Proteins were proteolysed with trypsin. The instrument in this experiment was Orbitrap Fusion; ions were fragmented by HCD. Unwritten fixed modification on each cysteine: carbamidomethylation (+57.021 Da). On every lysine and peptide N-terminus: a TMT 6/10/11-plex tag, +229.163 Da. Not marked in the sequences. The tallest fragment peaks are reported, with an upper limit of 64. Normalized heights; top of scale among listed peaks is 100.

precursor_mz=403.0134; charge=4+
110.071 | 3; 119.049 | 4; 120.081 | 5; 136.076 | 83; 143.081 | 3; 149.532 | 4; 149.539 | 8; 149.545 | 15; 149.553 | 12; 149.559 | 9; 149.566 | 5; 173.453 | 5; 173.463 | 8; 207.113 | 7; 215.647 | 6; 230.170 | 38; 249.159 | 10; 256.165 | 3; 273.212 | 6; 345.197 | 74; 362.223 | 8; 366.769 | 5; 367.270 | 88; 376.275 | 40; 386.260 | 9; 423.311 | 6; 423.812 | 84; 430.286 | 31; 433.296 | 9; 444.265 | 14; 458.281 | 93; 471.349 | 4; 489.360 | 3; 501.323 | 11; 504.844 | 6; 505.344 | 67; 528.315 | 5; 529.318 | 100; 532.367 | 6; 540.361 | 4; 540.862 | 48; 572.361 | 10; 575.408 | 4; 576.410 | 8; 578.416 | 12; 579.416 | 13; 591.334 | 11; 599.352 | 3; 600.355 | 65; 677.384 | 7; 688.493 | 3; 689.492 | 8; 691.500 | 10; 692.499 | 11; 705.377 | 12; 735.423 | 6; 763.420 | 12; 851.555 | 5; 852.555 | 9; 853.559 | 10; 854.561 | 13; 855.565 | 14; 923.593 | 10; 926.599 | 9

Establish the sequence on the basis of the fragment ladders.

Precursor record: m/z 403.0134 | charge 4+ | neutral mass 1608.024 Da.

The b ladder begins at 1.007 (a proton) and is read from the N-terminus:
b1 345.197: +344.190 = D with the terminal +229.16
b2 458.281: +113.084 = L/I
b3 529.318: +71.037 = A
b4 600.355: +71.037 = A
b5 763.420: +163.065 = Y
Subtract the last b ion from the whole peptide (MH+, less water): 827.60 = an unresolved gap

Together the steps give DLAAY[827.60 Da], with each open stretch written as its mass. I and L are not distinguished.

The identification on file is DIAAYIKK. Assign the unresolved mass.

The gap of 827.60 is IK(tmt)K(tmt), calculated 827.600.
Total: 1608.022 Da calculated, 1608.024 Da from the precursor.

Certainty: 99%
Identified fragments:
ion	m/z
imm(Y)	136.08
internal AA	143.08
cleaved tag	230.17
internal IAA	256.17
b1	345.20
y2²⁺	367.27
y1	376.28
y3²⁺	423.81
a2	430.29
b2	458.28
internal IK	471.35
a3	501.32
y4²⁺	505.34
b3	529.32
y5²⁺	540.86
a4	572.36
b4	600.36
a5	735.42
b5	763.42